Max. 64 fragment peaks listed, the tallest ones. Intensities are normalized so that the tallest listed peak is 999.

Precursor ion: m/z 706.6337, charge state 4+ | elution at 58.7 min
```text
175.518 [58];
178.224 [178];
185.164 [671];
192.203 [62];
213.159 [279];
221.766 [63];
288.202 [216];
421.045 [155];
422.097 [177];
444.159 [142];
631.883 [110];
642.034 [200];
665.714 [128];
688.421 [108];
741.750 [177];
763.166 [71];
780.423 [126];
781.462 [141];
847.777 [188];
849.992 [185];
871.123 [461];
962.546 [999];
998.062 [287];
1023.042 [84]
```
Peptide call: LVASDDDLAPQHWIALTPPRIPELR (confidence 90%)
Cleavages seen: 9 of 24
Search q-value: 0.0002
Source protein: Integral membrane indolylacetylinositol arabinosyltransferase EmbC (embC, I7FMU5)
Position in protein: 925-949
Species: Mycolicibacterium smegmatis
Stretches of unproven order: L1-V2, A3-D6, D7-L8, P10-Q11, A15-E23, L24-R25
Peak annotations:
962.546  y16²⁺
185.164  a2
871.123  y23³⁺
998.062  y17²⁺
213.159  b2
288.202  y2
642.034  y16³⁺
849.992  y14²⁺
741.750  y19³⁺
781.462  y13²⁺
665.714  y17³⁺
631.883  y11²⁺
688.421  y12²⁺

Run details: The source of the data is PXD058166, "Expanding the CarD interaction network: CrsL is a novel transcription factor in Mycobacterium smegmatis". Sample species: Mycolicibacterium smegmatis. Conditions of this sample: material: cells; genotype: wild type (untagged); time: stationary phase (24 h); medium: Middlebrook 7H9 with 0.2% glycerol and 0.05% Tween 80; extract: anti-FLAG immunoprecipitation eluate. The proteins were cleaved with trypsin. Instrument: Orbitrap Fusion Lumos (fragmentation by HCD).